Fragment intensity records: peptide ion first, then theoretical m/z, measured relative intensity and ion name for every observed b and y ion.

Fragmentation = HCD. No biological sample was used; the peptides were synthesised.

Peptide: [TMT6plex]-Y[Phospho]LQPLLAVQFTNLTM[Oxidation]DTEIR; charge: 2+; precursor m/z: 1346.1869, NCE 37
175.119 16 y1
288.203 20 y2
417.246 7 y3
473.200 48 b1
518.293 45 y4
586.284 36 b2
633.320 8 y5
714.343 100 b3
811.395 5 b4
924.479 29 b5
1037.563 23 b6
1108.600 19 b7
1207.669 11 b8
1209.578 2 y10
1335.728 6 b9
1356.646 2 y11
1482.796 2 b10
1484.705 3 y12
1583.773 2 y13
1654.811 3 y14
1978.031 2 y17

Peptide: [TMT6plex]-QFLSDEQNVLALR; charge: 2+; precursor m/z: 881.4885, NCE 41
175.119 66 y1
288.203 10 y2
358.229 100 b1
472.324 13 y4
505.297 55 b2
571.393 8 y5
618.381 40 b3
685.436 8 y6
705.413 19 b4
813.494 20 y7
820.440 46 b5
942.537 49 y8
949.483 24 b6
1057.564 7 y9
1077.541 15 b7
1144.596 14 y10
1191.584 18 b8
1257.680 10 y11
1290.653 4 b9
1404.748 11 y12

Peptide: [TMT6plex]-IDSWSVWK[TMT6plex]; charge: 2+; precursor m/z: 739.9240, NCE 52
343.254 32 b1
376.276 28 y1
458.281 100 b2
545.313 39 b3
562.355 13 y2
661.423 2 y3
731.393 7 b4
748.456 3 y4
818.425 7 b5

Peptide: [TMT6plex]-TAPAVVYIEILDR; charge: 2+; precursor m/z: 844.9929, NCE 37
175.119 100 y1
290.146 6 y2
331.218 83 b1
402.255 83 b2
516.314 32 y4
570.345 25 b4
645.357 7 y5
669.413 42 b5
758.441 7 y6
768.482 53 b6
921.504 15 y7
931.545 26 b7
1020.572 17 y8
1044.629 10 b8
1119.641 8 y9
1173.672 16 b9
1190.678 7 y10
1286.756 4 b10
1287.731 74 y11
1358.768 26 y12
1399.840 1 b11
1514.867 9 b12

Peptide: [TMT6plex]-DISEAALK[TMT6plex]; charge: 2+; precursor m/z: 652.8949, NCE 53
345.197 100 b1
376.276 15 y1
458.281 15 b2
489.360 5 y2
545.313 14 b3
560.397 2 y3
631.434 1 y4
674.356 20 b4
745.393 7 b5
816.430 1 b6

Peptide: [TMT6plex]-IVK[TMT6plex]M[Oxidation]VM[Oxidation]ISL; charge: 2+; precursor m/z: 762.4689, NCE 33
219.134 12 y2
332.218 3 y3
343.254 63 b1
442.323 33 b2
473.812 16 b4^2
479.253 6 y4
523.346 60 b5^2
596.864 100 b6^2
653.406 91 b7^2
696.922 63 b8^2
799.581 12 b3
946.616 4 b4
1045.684 7 b5
1082.615 4 y7
1181.683 7 y8
1192.720 3 b6
1305.804 19 b7

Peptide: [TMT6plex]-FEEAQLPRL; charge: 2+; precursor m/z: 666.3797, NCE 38
132.102 1 y1
288.203 2 y2
377.239 31 b1
385.256 39 y3
498.340 11 y4
506.281 34 b2
600.832 30 b8^2
626.398 7 y5
635.324 51 b3
697.436 39 y6
706.361 45 b4
826.478 25 y7
834.419 100 b5
947.504 40 b6
955.521 21 y8
1044.556 4 b7

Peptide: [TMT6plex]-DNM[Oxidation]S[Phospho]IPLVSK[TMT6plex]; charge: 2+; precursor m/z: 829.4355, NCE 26
345.197 23 b1
376.276 20 y1
459.240 13 b2
463.308 38 y2
562.376 12 y3
606.275 6 b3
675.460 3 y4
772.513 100 y5
885.597 25 y6
1052.595 3 y7
1096.495 2 b7
1195.563 2 b8